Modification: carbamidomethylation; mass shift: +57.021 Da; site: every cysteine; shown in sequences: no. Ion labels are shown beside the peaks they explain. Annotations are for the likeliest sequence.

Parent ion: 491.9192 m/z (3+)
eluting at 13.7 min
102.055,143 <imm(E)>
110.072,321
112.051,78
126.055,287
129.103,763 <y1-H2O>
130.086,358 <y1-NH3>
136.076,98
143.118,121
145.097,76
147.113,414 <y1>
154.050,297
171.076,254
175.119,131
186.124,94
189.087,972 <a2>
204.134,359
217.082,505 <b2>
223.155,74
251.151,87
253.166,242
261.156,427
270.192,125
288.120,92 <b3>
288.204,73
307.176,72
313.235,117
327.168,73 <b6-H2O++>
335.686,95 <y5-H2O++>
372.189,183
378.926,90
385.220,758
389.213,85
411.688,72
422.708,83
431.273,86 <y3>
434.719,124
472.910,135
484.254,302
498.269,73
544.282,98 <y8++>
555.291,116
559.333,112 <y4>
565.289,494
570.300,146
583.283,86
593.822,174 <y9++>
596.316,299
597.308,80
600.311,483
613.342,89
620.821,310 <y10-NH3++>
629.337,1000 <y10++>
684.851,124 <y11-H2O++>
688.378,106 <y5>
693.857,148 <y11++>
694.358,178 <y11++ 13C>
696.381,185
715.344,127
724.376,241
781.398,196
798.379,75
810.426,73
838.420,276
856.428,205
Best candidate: SEAVRQDEQQRK [confident, 99%]
Mods: none | Theoretical neutral mass: 1472.7332 Da | Precursor mass error: +1.8 ppm | Taxon: Homo sapiens | Neutral mass: 1472.736 Da | Order not fixed by the main ion series: R5-D7, Q10-R11

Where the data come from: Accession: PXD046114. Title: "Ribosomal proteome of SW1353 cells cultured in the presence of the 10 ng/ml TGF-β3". This sample is of Homo sapiens origin. The sample: strain: SW1353; material: isolated ribosomes (cytoplasmic fraction); treatment: TGF-beta3; dose: 10 ng/ml; time: 3 days; medium: DMEM high glucose with 10% fetal calf serum; extract: sucrose cushion ribosome pellet. The digest was prepared with trypsin. Spectra from Q Exactive HF.